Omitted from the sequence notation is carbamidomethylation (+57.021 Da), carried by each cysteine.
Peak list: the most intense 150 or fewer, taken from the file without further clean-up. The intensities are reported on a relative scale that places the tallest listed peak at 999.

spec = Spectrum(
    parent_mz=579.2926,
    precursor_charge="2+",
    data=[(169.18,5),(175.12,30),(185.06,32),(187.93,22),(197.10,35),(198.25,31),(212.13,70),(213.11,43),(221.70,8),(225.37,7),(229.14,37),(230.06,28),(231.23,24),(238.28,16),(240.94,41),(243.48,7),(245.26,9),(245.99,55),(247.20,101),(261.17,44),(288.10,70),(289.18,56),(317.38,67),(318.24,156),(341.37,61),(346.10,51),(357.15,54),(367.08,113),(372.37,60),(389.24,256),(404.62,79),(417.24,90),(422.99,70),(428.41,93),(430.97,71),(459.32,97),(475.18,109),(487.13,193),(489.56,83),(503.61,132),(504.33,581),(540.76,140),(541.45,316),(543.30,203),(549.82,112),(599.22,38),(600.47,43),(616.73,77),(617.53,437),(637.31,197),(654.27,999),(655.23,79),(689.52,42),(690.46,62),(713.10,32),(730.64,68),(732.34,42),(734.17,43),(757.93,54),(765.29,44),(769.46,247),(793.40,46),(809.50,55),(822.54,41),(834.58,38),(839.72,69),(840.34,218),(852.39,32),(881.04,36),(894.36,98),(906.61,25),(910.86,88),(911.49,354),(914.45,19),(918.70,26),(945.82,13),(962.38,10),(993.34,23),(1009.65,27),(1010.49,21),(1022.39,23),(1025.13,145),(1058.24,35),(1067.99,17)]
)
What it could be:
1) LANEILDAANN, 99%
Modifications: none; Calculated mass: 1156.5724 Da; Precursor mass error: -1.5 ppm; Share of listed intensity explained: 52%; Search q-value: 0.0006; Organism: Bacillus subtilis; Cleavage: one end was not made by the enzyme
Labelled peaks: b2 = 185.06 | y2-H2O = 229.14 | y2 = 247.20 | y3 = 318.24 | y4 = 389.24 | b4 = 428.41 | y5 = 504.33 | b5 = 541.45 | y6 = 617.53 | b6-NH3 = 637.31 | b6 = 654.27 | b6+i = 655.23 | b7 = 769.46 | b8-H2O = 822.54 | b8 = 840.34 | b9 = 911.49

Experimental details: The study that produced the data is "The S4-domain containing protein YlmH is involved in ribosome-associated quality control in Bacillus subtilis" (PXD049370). organism=Bacillus subtilis subsp. subtilis str. 168. Sample details: strain: 168; material: cells; medium: LB; extract: anti-FLAG affinity pull-down, in-gel tryptic digest. Proteins were cut into peptides with trypsin. Mass spectrometer: Q Exactive Plus. Fragment masses are of low resolution, good to about 0.5 m/z.